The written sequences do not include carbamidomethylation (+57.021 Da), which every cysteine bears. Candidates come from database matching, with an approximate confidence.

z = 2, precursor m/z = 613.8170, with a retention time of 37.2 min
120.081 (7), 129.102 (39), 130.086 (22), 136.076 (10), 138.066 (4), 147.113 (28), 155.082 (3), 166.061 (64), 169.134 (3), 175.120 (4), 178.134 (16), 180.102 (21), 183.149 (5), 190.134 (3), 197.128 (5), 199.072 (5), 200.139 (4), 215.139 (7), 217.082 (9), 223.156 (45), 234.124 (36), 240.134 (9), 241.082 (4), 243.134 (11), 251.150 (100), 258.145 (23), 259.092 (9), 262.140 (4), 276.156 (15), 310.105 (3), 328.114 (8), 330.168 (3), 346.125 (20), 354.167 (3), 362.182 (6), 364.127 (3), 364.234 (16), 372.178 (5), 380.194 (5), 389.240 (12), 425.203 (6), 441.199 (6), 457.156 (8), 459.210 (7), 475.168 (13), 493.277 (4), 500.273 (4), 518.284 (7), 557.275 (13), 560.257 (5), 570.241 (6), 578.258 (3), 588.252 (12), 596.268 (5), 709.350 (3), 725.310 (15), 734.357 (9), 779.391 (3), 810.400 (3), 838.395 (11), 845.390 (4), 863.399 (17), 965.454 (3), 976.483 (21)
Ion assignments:
  147.113 y1 +K
  276.156 y2 +E
  389.240 y3 +I
  518.284 y4 +E
  734.357 y6 +SE
  863.399 y7 +E
  976.483 y8 +I
  557.275 y9²⁺ +H
  251.150 b2 +IH
  364.234 b3 +I
  493.277 b4 +E
  709.350 b6 +SE
  838.395 b7 +E
  129.102 y1-H2O
  130.086 y1-NH3
  258.145 y2-H2O
  500.273 y4-H2O
  845.390 y7-H2O
  223.156 a2
  810.400 a7
  199.072 internal-ES-H2O
  215.139 internal-IE-CO
  217.082 internal-ES
  241.082 internal-EE-H2O
  243.134 internal-IE
  259.092 internal-EE
  328.114 internal-ESE-H2O
  330.168 internal-IES
  346.125 internal-ESE
  354.167 internal-EEI-H2O
  362.182 internal-HIE-H2O
  372.178 internal-EEI
  380.194 internal-HIE
  459.210 internal-IESE
  475.168 internal-ESEE
Sequences that fit: {"IHIESEEIEK": 0.99}
PTMs: none; Formula: C53H87N13O20; Share of listed intensity explained: 65%; Protein's organism: Treponema denticola

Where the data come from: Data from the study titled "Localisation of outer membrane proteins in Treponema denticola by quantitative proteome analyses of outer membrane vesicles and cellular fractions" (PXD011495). This sample is of Treponema denticola ATCC 35405 origin. Sample conditions: strain: ATCC 35405. Protein digestion was performed with trypsin. Tandem mass spectra were obtained on Q Exactive by means of HCD fragmentation.